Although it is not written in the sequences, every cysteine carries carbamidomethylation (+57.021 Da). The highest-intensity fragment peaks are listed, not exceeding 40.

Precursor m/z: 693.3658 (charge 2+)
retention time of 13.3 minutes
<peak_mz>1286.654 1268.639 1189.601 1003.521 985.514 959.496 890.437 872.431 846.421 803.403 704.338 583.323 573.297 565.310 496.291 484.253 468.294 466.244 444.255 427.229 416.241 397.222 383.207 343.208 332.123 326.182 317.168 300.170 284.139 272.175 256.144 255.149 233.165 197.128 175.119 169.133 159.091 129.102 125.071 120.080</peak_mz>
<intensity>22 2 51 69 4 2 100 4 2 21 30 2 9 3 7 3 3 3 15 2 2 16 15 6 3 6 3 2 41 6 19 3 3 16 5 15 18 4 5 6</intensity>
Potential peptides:
#1 VPWLSVMETPAR: 0.99
Mods: none
Monoisotopic mass: 1384.7173 Da
Intensity explained: 93%
Backbone bonds with an ion: 10 of 11
Precursor neutral mass: 1384.717 Da
Assigned peaks:
- y1, 175.12
- y3, 343.21
- y4, 444.26
- y5, 573.30
- y6, 704.34
- y7, 803.40
- y8, 890.44
- y9, 1003.52
- y10, 1189.60
- y11, 1286.65
- b2, 197.13
- b3, 383.21
- b4, 496.29
- b5, 583.32
- y3-NH3, 326.18
- y4-NH3, 427.23
- y8-H2O, 872.43
- y9-H2O, 985.51
- y11-H2O, 1268.64
- b5-H2O, 565.31
- a2, 169.13
- a4, 468.29
- int(PW-CO), 256.14
- int(WL-CO), 272.18
- int(PW), 284.14
- int(WL), 300.17
- int(PWL), 397.22
- int(PWLS), 484.25
- W immonium, 159.09

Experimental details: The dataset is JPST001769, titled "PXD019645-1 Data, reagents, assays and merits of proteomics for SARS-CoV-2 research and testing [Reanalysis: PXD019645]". Protein cleavage by trypsin. The mass spectrometer used for acquisition was Orbitrap Fusion Lumos.